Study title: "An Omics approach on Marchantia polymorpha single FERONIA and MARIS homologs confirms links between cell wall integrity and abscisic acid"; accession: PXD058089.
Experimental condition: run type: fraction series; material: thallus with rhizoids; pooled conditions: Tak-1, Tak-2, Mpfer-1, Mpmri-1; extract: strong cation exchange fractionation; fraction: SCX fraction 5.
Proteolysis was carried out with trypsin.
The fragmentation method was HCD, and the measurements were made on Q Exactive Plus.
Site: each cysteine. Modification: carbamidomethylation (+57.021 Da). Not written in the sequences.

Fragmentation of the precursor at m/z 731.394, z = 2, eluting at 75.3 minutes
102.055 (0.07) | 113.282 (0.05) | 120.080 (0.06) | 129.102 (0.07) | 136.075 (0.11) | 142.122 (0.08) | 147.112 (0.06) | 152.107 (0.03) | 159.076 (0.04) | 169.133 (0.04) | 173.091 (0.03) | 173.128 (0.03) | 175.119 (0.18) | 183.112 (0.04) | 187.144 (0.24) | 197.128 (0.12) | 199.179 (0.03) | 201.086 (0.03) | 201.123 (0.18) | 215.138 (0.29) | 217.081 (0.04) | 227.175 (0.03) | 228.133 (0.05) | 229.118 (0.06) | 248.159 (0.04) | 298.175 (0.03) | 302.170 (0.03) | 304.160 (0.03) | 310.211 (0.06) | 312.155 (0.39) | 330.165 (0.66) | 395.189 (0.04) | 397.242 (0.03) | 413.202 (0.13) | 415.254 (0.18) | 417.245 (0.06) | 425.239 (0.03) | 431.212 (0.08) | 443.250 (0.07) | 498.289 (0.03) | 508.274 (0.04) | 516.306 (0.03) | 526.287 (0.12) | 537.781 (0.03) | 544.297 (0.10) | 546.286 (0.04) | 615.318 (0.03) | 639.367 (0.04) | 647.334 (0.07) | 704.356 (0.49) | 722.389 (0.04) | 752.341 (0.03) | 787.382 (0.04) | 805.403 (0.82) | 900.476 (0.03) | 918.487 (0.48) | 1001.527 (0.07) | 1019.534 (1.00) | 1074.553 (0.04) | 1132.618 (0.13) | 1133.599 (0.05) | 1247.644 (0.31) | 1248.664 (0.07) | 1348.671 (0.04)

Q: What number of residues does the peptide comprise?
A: Residues: 13.

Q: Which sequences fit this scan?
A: LTDITLTGTELER
ID confidence: 0.99
Lower-ranked matches: nothing close

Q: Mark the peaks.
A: [(102.055, "immonium E"), (159.076, "TG internal"), (175.119, "y1"), (187.144, "a2"), (197.128, "b2-H2O"), (201.123, "DI-CO internal"), (215.138, "b2"), (217.081, "TD internal"), (229.118, "DI internal"), (302.170, "a3"), (304.160, "y2"), (312.155, "b3-H2O"), (330.165, "b3"), (415.254, "a4"), (417.245, "y3"), (425.239, "b4-H2O"), (431.212, "TDIT internal"), (443.250, "b4"), (526.287, "b5-H2O"), (544.297, "b5"), (546.286, "y4"), (615.318, "y11-H2O^2+"), (639.367, "b6-H2O"), (647.334, "y5"), (704.356, "y6"), (722.389, "parent-H2O^2+"), (805.403, "y7"), (900.476, "y8-H2O"), (918.487, "y8"), (1001.527, "y9-H2O"), (1019.534, "y9"), (1132.618, "y10"), (1247.644, "y11")]